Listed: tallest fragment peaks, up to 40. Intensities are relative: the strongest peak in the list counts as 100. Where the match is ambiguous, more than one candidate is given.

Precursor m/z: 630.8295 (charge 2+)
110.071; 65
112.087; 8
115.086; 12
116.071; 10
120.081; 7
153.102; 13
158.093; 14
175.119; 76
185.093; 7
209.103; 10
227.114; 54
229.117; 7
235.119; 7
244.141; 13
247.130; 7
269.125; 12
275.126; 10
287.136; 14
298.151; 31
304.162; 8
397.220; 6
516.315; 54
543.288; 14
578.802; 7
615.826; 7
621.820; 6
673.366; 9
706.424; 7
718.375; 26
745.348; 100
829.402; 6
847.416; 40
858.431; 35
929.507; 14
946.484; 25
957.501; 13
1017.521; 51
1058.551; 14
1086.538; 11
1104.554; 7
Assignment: SRAVESDLVER
Match confidence: 99%
Next best: none close
Mods: none | Molecular formula: C51H89N17O20 | Monoisotopic mass: 1259.6470 Da | Mass error: -2.0 ppm | Explained intensity: 77% | Bond coverage: 8 of 10 | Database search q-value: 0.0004 | Protein: Methylmalonyl Co-A mutase-associated GTPase MeaB (meaB, A0A558G8S4) | Protein positions: 2-12 | Neutral mass: 1259.644 Da | Order taken from the database: S1-R2, S6-D7
Fragment assignments:
y_1 +R	175.119
y_2 +E	304.162
y_4 +LV	516.315
y_6 +SD	718.375
y_7 +E	847.416
y_8 +V	946.484
y_9 +A	1017.521
b_2 +SR	244.141
b_5 +AVE	543.288
b_7 +SD	745.348
b_8 +L	858.431
b_9 +V	957.501
b_10 +E	1086.538
y_1-NH3	158.093
y_2-NH3	287.136
y_7-H2O	829.402
y_10-NH3²⁺	578.802
b_2-NH3	227.114
b_3-NH3	298.151
b_4-NH3	397.220
a_9	929.507
a_10	1058.551
precursor-H2O²⁺	621.820
VE internal	229.117
Imm-R-NH3	112.087

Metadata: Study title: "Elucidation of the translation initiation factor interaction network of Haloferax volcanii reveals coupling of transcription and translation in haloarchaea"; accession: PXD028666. Sample origin: Haloferax volcanii. The study maps the protein-protein interaction network of archaeal translation initiation factors and RNA polymerase subunits in Haloferax volcanii. N-terminally His6-tagged baits were overproduced in deletion or wild-type strains, affinity isolated under high salt, and co-isolated proteins identified by LC-MS/MS, with DHFR-overproducing and empty-vector strains as negative controls, in three biological replicates. Sample conditions: material: cytoplasmic extract, nickel affinity eluate; extract: His6-tag co-affinity isolation, tryptic digest. The protease used was trypsin. Tandem mass spectra were obtained on LTQ Orbitrap Velos by means of HCD fragmentation.